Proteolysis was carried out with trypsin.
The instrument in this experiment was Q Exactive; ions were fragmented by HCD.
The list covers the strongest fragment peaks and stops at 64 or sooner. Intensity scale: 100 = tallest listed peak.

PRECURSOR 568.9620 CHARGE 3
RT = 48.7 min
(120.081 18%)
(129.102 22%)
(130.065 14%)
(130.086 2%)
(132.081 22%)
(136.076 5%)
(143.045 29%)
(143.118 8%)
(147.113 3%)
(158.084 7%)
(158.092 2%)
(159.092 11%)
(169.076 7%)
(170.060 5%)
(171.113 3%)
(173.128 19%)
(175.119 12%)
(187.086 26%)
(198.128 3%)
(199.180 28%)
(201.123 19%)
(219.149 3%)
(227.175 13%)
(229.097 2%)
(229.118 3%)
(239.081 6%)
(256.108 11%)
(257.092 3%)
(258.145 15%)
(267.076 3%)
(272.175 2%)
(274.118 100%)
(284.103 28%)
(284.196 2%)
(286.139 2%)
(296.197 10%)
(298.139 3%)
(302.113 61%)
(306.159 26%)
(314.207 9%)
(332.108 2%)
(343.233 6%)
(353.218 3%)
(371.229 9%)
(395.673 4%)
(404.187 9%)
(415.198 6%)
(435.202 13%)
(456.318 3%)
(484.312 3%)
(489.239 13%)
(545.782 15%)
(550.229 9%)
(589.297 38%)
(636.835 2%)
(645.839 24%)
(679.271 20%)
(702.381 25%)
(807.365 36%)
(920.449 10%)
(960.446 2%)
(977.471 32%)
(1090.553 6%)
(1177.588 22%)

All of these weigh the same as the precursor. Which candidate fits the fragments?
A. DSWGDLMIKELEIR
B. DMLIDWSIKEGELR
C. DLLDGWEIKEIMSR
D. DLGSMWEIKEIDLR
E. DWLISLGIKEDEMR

Selected: E, DWLISLGIKEDEMR.

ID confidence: 0.99
Fragment assignments: 143.118 [int LG-CO]; 158.092 [y1-NH3]; 159.092 [imm W]; 171.113 [int LG]; 173.128 [int IS-CO]; 175.119 [y1]; 199.180 [int LI-CO]; 201.123 [int IS]; 227.175 [int LI]; 258.145 [int KE]; 274.118 [a2]; 284.103 [b2-H2O]; 284.196 [int LGI]; 296.197 [int LIS-H2O]; 302.113 [b2]; 306.159 [y2]; 314.207 [int LIS]; 353.218 [int IKE-H2O]; 371.229 [int IKE]; 395.673 [y6-NH3++]; 404.187 [y6++]; 415.198 [b3]; 435.202 [y3]; 489.239 [y8++]; 545.782 [y9++]; 550.229 [y4]; 589.297 [y10++]; 636.835 [y11-H2O++]; 645.839 [y11++]; 679.271 [y5]; 702.381 [y12++]; 807.365 [y6]; 920.449 [y7]; 960.446 [y8-NH3]; 977.471 [y8]; 1090.553 [y9]; 1177.588 [y10]